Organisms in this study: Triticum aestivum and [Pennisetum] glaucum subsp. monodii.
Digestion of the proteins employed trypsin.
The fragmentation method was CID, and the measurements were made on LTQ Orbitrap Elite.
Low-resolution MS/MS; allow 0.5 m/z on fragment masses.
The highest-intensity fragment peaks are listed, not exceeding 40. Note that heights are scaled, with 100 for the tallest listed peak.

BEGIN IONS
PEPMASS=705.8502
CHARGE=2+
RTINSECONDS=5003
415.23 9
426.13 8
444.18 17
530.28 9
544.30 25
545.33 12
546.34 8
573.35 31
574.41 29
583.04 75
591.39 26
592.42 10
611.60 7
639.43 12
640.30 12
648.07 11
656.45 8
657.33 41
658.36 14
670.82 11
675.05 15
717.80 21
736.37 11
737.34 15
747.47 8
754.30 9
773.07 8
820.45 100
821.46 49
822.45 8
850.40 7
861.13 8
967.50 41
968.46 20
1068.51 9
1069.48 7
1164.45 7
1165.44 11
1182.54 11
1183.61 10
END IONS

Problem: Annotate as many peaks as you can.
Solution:
415.23,y4
426.13,b4-H2O
444.18,b4
544.30,y5
545.33,y5 isotope
573.35,b5-H2O
583.04,y10-H2O^2+
591.39,b5
592.42,b5 isotope
639.43,y6-H2O or y11-H2O^2+
657.33,y6
658.36,y6 isotope
736.37,b6-H2O
737.34,b6-NH3
754.30,b6
820.45,y7
821.46,y7 isotope
850.40,b7-NH3
967.50,y8
968.46,y8 isotope
1068.51,y9
1069.48,y9 isotope
1164.45,y10-H2O
1182.54,y10

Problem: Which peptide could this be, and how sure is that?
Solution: DINTFYLENGPK (very strong)

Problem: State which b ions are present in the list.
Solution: b4, b5 and b6.

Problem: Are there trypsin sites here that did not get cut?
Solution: Count: 0.

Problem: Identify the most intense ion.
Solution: m/z 820.45 corresponds to y7, i.e. the last 7 residues (YLENGPK), charge 1+.